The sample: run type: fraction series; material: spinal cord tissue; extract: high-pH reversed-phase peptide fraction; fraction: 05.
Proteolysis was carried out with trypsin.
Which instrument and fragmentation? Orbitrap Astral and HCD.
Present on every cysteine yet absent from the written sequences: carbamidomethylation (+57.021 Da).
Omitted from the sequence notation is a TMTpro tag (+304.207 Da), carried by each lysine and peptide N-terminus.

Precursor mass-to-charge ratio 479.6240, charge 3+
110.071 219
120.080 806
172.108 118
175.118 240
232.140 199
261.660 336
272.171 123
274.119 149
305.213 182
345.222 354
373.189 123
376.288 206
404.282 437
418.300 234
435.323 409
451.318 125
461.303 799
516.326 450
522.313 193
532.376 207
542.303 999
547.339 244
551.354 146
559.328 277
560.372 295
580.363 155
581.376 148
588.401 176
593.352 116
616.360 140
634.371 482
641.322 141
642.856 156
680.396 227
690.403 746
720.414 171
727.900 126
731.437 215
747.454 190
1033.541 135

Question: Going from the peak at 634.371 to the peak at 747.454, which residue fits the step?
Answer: gap=113.083; residue=leucine or isoleucine (L/I); residue mass=113.084

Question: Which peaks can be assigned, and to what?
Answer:
mz,ion
175.118,y1 +R
272.171,y2 +P
522.313,y4 +HL
261.660,y4^2
593.352,y5 +A
690.403,y6 +P
418.300,b1 +L
547.339,b2 +E
634.371,b3 +S
747.454,b4 +L
616.360,b3-18
110.071,H immonium
305.213,whole tag

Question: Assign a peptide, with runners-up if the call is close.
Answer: LESLPAHLPR
Est. probability: 0.99

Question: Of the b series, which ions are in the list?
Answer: b1, b2, b3 and b4.

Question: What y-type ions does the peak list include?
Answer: y1, y2, y4, y5 and y6.